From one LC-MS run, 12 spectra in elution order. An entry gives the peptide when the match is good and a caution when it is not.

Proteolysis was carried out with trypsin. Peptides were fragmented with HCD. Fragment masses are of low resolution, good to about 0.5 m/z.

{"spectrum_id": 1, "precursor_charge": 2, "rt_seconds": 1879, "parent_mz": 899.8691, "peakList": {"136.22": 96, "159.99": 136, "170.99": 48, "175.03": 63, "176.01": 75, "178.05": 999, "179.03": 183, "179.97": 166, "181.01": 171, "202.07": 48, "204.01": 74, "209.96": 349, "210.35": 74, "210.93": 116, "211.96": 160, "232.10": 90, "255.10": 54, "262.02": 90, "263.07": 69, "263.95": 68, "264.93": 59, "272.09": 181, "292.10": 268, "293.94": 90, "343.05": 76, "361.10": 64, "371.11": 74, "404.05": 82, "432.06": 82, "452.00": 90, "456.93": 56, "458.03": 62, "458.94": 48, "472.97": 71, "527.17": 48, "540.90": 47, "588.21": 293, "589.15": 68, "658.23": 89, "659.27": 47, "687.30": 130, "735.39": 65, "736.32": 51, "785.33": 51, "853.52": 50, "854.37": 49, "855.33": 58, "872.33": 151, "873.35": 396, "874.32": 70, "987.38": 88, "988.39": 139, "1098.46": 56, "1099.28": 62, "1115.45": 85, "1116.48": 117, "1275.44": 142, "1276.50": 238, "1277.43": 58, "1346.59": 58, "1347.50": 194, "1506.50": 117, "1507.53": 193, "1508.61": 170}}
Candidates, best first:
* YQC(+57.02)AC(+57.02)QDGQ(+0.98)VGC(+57.02)VPR: 75%
* YQC(+57.02)AC(+57.02)Q(+0.98)DGQVGC(+57.02)VPR: 20%
Ion assignments (first sequence): 175.03 is y1, 255.10 is y2-17, 272.09 is y2, 292.10 is b2, 371.11 is y3, 452.00 is b3, 588.21 is y5, 589.15 is y5 M+1, 687.30 is y6, 855.33 is y8-18, 873.35 is y8, 874.32 is y8 M+1, 988.39 is y9, 1098.46 is y10-18, 1116.48 is y10, 1276.50 is y11, 1277.43 is y11 M+1, 1347.50 is y12, 1507.53 is y13, 1508.61 is y13 M+1

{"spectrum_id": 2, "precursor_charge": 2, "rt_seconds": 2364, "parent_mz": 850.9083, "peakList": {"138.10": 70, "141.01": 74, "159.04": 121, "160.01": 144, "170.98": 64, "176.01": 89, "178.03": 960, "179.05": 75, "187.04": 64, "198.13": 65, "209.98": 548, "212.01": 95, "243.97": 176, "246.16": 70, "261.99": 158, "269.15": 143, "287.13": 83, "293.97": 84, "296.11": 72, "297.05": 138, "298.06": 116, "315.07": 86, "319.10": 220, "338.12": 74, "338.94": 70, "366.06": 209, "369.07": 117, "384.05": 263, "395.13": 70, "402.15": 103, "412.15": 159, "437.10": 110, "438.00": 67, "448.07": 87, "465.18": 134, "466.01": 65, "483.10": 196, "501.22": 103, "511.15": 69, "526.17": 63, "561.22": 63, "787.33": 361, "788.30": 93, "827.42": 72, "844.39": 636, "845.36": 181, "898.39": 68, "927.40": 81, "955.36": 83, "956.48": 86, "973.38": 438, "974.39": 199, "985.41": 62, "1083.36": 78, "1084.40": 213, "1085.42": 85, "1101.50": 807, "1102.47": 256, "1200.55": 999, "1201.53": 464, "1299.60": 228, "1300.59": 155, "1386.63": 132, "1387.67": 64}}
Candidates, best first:
* EGGASVVQEPE(+57.02)LEGSR: 60%
* EGGASVVQE(+57.02)PELEGSR: 15%
Ion assignments (first sequence): 159.04 is a2, 187.04 is b2, 243.97 is b3, 261.99 is y2, 287.13 is a4, 297.05 is b4-18, 315.07 is b4, 319.10 is y3, 384.05 is b5-18, 402.15 is b5, 448.07 is y4, 483.10 is b6-18, 501.22 is b6, 561.22 is y5, 827.42 is y7-17, 844.39 is y7, 845.36 is y7 M+1, 955.36 is y8-18, 973.38 is y8, 974.39 is y8 M+1, 1083.36 is y9-18, 1084.40 is y9-17, 1085.42 is y9-17 M+1, 1101.50 is y9, 1102.47 is y9 M+1, 1200.55 is y10, 1201.53 is y10 M+1, 1299.60 is y11, 1300.59 is y11 M+1, 1386.63 is y12, 1387.67 is y12 M+1

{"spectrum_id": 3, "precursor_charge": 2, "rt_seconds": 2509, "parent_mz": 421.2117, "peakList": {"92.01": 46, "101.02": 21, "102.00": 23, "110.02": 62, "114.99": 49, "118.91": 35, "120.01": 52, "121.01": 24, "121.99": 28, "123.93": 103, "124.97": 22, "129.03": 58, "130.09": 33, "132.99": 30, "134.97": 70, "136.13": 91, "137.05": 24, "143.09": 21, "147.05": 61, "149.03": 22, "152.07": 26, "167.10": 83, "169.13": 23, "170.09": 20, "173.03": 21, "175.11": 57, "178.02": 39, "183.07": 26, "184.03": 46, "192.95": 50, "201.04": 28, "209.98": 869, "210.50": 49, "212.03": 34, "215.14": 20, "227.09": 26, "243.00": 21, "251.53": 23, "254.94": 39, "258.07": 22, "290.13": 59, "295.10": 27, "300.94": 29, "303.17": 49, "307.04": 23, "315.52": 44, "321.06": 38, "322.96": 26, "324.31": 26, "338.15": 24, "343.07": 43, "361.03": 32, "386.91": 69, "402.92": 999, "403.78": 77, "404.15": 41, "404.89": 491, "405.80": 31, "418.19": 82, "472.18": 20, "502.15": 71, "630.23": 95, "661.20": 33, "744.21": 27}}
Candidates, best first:
* PNPDDRK: 55%
Ion assignments: 129.03 is y1-18, 147.05 is y1, 184.03 is a2, 212.03 is b2, 303.17 is y2, 418.19 is y3, 630.23 is y5

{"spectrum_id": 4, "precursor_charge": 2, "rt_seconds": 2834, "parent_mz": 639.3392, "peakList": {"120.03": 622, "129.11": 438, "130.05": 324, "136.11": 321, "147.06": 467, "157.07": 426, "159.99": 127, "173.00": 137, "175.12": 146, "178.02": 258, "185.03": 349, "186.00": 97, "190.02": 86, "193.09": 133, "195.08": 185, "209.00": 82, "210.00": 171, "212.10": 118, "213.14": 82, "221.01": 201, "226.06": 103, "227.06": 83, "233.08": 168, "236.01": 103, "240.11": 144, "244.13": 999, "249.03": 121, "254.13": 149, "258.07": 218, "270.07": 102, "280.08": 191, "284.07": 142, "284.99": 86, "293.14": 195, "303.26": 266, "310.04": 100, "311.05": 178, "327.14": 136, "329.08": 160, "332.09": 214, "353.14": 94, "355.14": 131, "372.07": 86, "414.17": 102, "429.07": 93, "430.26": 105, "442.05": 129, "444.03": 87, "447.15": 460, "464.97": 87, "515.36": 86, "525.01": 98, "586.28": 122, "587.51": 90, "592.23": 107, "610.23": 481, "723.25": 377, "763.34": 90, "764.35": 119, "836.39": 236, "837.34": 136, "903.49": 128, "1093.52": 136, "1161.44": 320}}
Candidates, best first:
* SPSGLLLYN(+0.98)GQK: 98%
Modified residues: deamidation on N9
Formula: C57H92N14O19
Ion assignments: 129.11 is y1-18, 136.11 is imm Y, 147.06 is y1, 157.07 is a2, 185.03 is b2, 244.13 is a3, 254.13 is b3-18, 258.07 is y2-17, 311.05 is b4-18, 329.08 is b4, 332.09 is y3, 414.17 is a5, 429.07 is y4-18, 442.05 is b5, 447.15 is y4, 592.23 is y5-18, 610.23 is y5, 723.25 is y6, 836.39 is y7, 837.34 is y7 M+1, 1093.52 is y10

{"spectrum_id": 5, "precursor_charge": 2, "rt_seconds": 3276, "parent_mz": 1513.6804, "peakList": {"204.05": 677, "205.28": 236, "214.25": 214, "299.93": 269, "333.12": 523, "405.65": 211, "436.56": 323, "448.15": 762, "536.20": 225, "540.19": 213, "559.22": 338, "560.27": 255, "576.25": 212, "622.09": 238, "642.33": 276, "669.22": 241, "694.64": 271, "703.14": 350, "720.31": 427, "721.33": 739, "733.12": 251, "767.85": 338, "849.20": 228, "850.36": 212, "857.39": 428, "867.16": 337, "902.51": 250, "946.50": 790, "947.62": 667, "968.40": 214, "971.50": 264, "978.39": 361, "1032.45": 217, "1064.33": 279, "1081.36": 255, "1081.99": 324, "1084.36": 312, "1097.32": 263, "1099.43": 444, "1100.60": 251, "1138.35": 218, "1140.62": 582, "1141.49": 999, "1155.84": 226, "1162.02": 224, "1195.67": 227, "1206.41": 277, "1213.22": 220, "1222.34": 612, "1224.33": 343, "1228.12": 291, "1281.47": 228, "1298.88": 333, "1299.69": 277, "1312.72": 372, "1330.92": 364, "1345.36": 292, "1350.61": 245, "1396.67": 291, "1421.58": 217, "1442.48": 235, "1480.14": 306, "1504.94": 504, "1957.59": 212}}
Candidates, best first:
* LALDVAHIHEEC(+57.02)C(+57.02)QGNSLEC(+57.02)LQDGEK with an M+1 precursor: 75%
* LALDVAHIHEEC(+57.02)C(+57.02)QGN(+0.98)SLEC(+57.02)LQDGEK: 10%
Ion assignments (first sequence): 333.12 is y3, 448.15 is y4, 559.22 is y5-17, 576.25 is y5, 720.31 is b7, 849.20 is y7, 978.39 is y8, 1099.43 is b10, 1100.60 is b10 M+1, 1222.34 is y20(2+), 1421.58 is y24(2+), 1504.94 is prec-17(2+)

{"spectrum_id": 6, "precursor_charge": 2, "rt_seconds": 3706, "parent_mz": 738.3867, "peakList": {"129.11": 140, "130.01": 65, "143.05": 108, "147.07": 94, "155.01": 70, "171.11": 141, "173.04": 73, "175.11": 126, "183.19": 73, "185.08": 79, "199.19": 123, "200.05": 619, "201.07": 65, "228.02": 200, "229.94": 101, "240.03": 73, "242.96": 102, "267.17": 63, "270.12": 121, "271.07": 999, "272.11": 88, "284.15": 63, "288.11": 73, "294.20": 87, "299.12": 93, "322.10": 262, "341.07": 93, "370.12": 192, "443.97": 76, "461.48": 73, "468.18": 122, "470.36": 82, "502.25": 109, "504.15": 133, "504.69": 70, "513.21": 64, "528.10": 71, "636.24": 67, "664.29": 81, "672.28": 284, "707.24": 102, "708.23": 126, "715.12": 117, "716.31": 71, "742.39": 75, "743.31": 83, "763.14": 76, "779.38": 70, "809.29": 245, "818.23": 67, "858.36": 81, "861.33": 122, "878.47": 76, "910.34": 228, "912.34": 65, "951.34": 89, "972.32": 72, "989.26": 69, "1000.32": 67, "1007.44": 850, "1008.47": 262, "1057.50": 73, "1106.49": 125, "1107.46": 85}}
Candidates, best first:
* (+43.01)-VGAVVPTHGFSSFK: 85%
Modified residues: carbamylation on the N-terminus
Formula: C68H102N18O19
Ion assignments: 129.11 is y1-18, 143.05 is b1, 147.07 is y1, 200.05 is b2, 242.96 is a3, 271.07 is b3, 294.20 is y2, 370.12 is b4, 468.18 is y4, 504.15 is y9(2+), 672.28 is y6, 809.29 is y7, 861.33 is b9, 910.34 is y8, 1007.44 is y9, 1008.47 is b10, 1106.49 is y10, 1107.46 is y10 M+1

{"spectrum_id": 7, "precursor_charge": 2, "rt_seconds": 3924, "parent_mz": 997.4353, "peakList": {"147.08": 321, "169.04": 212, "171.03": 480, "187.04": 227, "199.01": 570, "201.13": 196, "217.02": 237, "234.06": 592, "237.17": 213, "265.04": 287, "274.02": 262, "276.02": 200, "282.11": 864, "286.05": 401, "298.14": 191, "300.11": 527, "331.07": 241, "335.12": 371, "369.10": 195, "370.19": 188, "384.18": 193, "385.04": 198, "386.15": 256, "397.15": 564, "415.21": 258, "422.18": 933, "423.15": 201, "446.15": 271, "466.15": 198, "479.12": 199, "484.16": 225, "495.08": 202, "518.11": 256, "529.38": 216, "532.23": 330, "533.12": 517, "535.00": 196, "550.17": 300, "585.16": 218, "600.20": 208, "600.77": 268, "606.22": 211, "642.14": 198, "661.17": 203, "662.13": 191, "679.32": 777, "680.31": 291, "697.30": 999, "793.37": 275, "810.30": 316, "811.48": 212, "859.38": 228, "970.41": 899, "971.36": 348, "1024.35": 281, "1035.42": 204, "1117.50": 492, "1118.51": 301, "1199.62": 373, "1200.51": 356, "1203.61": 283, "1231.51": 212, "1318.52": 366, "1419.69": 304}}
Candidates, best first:
* (+27.99)-AVTDC(+57.02)TSNFC(+57.02)LFQSTSK: 80%
Ion assignments: 147.08 is y1, 171.03 is a2, 199.01 is b2, 217.02 is y2-17, 234.06 is y2, 282.11 is b3-18, 300.11 is b3, 335.12 is y3, 397.15 is b4-18, 415.21 is b4, 422.18 is y4, 423.15 is y4 M+1, 532.23 is y5-18, 550.17 is y5, 679.32 is y6-18, 697.30 is y6, 793.37 is y7-17, 810.30 is y7, 811.48 is y7 M+1, 970.41 is y8, 971.36 is y8 M+1, 1024.35 is b9, 1117.50 is y9, 1118.51 is y9 M+1, 1231.51 is y10, 1318.52 is y11, 1419.69 is y12

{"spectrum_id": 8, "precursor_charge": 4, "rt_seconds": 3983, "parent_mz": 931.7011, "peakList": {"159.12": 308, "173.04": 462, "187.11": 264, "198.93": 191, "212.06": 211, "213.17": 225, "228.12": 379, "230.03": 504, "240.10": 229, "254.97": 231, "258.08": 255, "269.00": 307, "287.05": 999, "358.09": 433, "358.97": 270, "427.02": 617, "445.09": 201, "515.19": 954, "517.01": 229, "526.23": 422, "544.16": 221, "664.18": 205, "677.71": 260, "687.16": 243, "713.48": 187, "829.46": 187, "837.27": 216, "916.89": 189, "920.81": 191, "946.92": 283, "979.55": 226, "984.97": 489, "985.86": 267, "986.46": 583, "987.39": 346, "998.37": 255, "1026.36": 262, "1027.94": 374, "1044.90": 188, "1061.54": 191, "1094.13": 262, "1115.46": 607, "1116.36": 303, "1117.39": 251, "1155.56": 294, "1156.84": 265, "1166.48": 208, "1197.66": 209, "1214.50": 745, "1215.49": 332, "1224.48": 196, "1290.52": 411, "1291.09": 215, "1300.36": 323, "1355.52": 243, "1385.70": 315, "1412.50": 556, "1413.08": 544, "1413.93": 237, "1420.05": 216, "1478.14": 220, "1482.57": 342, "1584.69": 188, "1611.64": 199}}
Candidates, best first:
* (+43.01)-EGGASVVQEPELEGSRQELDVEKVEGELGDGPDVK: 40%
Ion assignments: 173.04 is b1, 212.06 is b2-18, 228.12 is y2-18, 230.03 is b2, 258.08 is y5(2+), 269.00 is b3-18, 287.05 is b3, 358.09 is b4, 445.09 is b5, 515.19 is y5, 526.23 is b6-18, 544.16 is b6, 687.16 is y7, 713.48 is b14(2+), 986.46 is y10, 987.39 is y10 M+1, 1094.13 is y30(3+), 1115.46 is y11, 1116.36 is y11 M+1, 1214.50 is y12, 1215.49 is y12 M+1, 1291.09 is y24-17(2+) or y24-18(2+), 1412.50 is y26(2+)

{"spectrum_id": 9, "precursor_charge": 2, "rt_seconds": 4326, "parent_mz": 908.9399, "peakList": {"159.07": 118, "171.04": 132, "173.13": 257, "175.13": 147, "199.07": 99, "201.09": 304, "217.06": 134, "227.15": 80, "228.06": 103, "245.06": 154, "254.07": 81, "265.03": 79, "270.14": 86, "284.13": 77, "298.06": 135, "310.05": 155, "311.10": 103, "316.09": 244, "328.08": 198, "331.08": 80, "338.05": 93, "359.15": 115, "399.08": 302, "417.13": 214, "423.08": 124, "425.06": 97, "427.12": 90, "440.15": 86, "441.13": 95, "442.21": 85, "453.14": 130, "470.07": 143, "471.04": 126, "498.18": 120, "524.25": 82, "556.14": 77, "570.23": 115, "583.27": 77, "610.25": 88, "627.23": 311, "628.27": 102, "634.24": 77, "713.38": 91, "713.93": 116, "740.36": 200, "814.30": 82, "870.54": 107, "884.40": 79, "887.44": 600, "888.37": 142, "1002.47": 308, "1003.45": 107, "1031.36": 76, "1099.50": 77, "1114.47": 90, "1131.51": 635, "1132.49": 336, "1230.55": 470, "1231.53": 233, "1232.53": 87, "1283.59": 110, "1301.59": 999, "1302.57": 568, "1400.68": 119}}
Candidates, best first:
* AEDTVAVEDFLGQN(-17.03)GLR: 45%
* AEDTVAVEDFLGQ(-17.03)NGLR: 5%
Ion assignments (first sequence): 173.13 is a2, 175.13 is y1, 201.09 is b2, 270.14 is y2-18, 298.06 is b3-18, 316.09 is b3, 328.08 is y3-17, 399.08 is b4-18, 417.13 is b4, 442.21 is y4, 498.18 is b5-18, 570.23 is y5, 610.25 is y6-17, 627.23 is y6, 628.27 is y6 M+1, 740.36 is y7, 887.44 is y8, 888.37 is y8 M+1, 1002.47 is y9, 1003.45 is y9 M+1, 1114.47 is y10-17, 1131.51 is y10, 1132.49 is y10 M+1, 1230.55 is y11, 1231.53 is y11 M+1, 1283.59 is y12-18, 1301.59 is y12, 1302.57 is y12 M+1, 1400.68 is y13

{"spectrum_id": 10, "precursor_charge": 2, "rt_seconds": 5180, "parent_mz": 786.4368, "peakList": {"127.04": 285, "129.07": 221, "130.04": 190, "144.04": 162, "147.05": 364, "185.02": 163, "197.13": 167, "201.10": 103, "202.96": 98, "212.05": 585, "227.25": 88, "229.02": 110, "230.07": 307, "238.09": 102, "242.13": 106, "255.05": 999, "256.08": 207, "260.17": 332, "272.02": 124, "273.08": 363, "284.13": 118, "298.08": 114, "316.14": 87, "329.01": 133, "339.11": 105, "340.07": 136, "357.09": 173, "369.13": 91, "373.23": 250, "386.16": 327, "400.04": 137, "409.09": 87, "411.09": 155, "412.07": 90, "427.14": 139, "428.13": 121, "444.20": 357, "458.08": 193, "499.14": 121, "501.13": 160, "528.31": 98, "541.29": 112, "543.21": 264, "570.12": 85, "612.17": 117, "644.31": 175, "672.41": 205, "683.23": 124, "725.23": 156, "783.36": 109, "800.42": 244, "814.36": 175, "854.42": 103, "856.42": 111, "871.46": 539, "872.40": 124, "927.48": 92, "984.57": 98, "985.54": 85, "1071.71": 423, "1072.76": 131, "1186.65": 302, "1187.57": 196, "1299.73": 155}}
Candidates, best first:
* (+43.01)-TQLDSLAQEVALLK: 80%
Ion assignments: 129.07 is y1-18, 147.05 is y1, 242.13 is y2-18, 255.05 is b2-18, 260.17 is y2, 273.08 is b2, 369.13 is b3-17, 373.23 is y3, 386.16 is b3, 444.20 is y4, 501.13 is b4, 543.21 is y5, 570.12 is b5-18, 672.41 is y6, 683.23 is b6-18, 800.42 is y7, 854.42 is y8-17, 871.46 is y8, 872.40 is y8 M+1, 984.57 is y9, 1071.71 is y10, 1072.76 is y10 M+1, 1186.65 is y11, 1187.57 is y11 M+1, 1299.73 is y12

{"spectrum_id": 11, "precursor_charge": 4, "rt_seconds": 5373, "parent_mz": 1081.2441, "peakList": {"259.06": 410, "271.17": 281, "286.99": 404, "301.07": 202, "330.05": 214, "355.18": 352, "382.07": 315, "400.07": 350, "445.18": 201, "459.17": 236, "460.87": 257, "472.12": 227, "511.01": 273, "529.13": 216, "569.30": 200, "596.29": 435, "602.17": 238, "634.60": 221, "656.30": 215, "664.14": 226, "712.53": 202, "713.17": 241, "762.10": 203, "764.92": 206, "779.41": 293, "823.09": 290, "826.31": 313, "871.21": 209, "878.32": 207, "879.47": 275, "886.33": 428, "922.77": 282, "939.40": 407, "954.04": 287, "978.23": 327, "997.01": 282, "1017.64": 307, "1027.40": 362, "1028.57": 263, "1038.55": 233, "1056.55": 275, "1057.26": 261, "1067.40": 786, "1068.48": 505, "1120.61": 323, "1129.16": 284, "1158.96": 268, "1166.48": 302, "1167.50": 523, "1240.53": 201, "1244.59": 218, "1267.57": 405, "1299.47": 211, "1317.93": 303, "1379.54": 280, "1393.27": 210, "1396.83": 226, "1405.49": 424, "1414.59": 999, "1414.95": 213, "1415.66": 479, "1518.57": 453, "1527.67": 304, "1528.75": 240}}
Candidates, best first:
* N(+0.98)GNLQYDLHYWLGNEC(+57.02)SQDESGAAAIFTVQLDDHLNGR: 80%
* NGN(+0.98)LQYDLHYWLGNEC(+57.02)SQDESGAAAIFTVQLDDHLNGR: 10%
Ion assignments (first sequence): 259.06 is a3, 286.99 is b3, 382.07 is b4-18, 400.07 is b4, 459.17 is y4, 511.01 is b5-17, 529.13 is b9(2+), 596.29 is y5, 826.31 is y7, 878.32 is y24(3+), 939.40 is y8, 1067.40 is y9, 1068.48 is y9 M+1, 1129.16 is y21(2+), 1166.48 is y10, 1267.57 is y11, 1317.93 is b23-18(2+), 1405.49 is b11, 1414.59 is y12, 1518.57 is b12, 1527.67 is y13, 1528.75 is y13 M+1

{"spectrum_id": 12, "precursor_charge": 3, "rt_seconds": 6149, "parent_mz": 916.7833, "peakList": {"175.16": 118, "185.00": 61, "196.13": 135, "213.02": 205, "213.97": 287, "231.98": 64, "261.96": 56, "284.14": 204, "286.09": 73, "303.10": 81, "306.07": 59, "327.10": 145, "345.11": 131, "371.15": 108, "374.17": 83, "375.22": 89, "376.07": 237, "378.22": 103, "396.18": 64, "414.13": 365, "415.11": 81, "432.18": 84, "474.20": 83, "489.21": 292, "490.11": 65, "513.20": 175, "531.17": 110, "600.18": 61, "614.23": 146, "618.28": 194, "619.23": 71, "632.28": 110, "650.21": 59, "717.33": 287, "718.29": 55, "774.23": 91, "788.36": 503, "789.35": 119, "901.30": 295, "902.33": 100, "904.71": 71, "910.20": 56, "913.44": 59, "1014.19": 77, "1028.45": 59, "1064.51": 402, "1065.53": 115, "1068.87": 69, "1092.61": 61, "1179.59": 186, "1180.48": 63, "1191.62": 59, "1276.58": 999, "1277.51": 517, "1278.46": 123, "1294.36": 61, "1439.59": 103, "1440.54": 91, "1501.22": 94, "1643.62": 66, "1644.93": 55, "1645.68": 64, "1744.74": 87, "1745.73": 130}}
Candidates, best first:
* (+43.01)-STLSVTC(+57.02)LVTGFYPDYIAVEWQR: 90%
Modified residues: carbamylation on the N-terminus and carbamidomethylation on C7
Formula: C125H186N30O38S
Ion assignments: 175.16 is y1, 213.97 is b2-18, 231.98 is b2, 286.09 is y2-17, 303.10 is y2, 327.10 is b3-18, 345.11 is b3, 414.13 is b4-18, 415.11 is b4-18 M+1, 432.18 is b4, 489.21 is y3, 490.11 is y3 M+1, 513.20 is b5-18, 531.17 is b5, 600.18 is y4-18, 614.23 is b6-18, 618.28 is y4, 619.23 is y4 M+1, 632.28 is b6, 717.33 is y5, 718.29 is y5 M+1, 774.23 is b7-18, 788.36 is y6, 789.35 is y6 M+1, 901.30 is y7, 902.33 is y7 M+1, 913.44 is y15-18(2+), 1064.51 is y8, 1065.53 is y8 M+1, 1179.59 is y9, 1180.48 is y9 M+1, 1276.58 is y10, 1277.51 is y10 M+1, 1439.59 is y11, 1440.54 is y11 M+1, 1643.62 is y13, 1744.74 is y14